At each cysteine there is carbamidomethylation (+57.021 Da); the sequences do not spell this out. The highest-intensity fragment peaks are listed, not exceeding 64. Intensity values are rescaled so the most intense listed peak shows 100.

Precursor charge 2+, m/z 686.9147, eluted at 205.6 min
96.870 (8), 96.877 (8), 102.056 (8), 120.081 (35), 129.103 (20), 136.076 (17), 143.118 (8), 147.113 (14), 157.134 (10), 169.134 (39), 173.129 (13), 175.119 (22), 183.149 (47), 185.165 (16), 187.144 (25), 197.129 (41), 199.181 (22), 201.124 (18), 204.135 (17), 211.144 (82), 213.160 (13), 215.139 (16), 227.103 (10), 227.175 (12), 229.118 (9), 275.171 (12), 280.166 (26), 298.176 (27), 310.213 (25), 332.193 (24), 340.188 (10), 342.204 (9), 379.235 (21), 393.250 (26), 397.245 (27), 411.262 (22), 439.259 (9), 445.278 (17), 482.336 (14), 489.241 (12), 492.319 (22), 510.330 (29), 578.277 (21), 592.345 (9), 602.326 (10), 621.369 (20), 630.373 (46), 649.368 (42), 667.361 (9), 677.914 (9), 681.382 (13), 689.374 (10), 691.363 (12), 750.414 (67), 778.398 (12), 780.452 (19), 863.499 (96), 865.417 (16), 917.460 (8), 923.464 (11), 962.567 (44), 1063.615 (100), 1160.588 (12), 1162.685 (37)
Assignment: LPVTVITGFLGAGK - 0.99
PTMs: none | Formula: C65H109N15O17 | Theoretical neutral mass: 1371.8126 Da | Precursor mass error: +1.6 ppm | Bond coverage: 13 of 13 | Order not fixed by the main ion series: none
Marked peaks:
96.870 8 n/a
96.877 8 n/a
102.056 8 n/a
120.081 35 imm F
129.103 20 y1-H2O
136.076 17 n/a
143.118 8 n/a
147.113 14 y1
157.134 10 n/a
169.134 39 int. PV-CO
173.129 13 int. VT-CO
175.119 22 n/a
183.149 47 a2
185.165 16 int. VI-CO
187.144 25 int. IT-CO
197.129 41 int. PV
199.181 22 n/a
201.124 18 int. VT
204.135 17 y2
211.144 82 b2
213.160 13 int. VI
215.139 16 int. IT
227.103 10 n/a
227.175 12 n/a
229.118 9 n/a
275.171 12 y3
280.166 26 int. PVT-H2O
298.176 27 int. PVT
310.213 25 b3
332.193 24 y4
340.188 10 n/a
342.204 9 n/a
379.235 21 n/a
393.250 26 b4-H2O
397.245 27 int. PVTV
411.262 22 b4
439.259 9 n/a
445.278 17 y5
482.336 14 a5
489.241 12 n/a
492.319 22 b5-H2O
510.330 29 b5
578.277 21 n/a
592.345 9 y6
602.326 10 n/a
621.369 20 y13-H2O(2+)
630.373 46 y13(2+)
649.368 42 y7
667.361 9 n/a
677.914 9 prec-H2O(2+)
681.382 13 n/a
689.374 10 n/a
691.363 12 n/a
750.414 67 y8
778.398 12 n/a
780.452 19 n/a
863.499 96 y9
865.417 16 n/a
917.460 8 n/a
923.464 11 n/a
962.567 44 y10
1063.615 100 y11
1160.588 12 n/a
1162.685 37 y12

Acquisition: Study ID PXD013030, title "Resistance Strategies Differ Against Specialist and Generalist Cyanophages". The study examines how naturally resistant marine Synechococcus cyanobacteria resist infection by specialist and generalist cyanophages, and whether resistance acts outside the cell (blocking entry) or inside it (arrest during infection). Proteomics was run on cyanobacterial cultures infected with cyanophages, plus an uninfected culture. The sample: organism: Synechococcus; treatment: cyanophage infection. Proteolytic enzyme: trypsin. The instrument was Q Exactive, and the fragmentation method was HCD.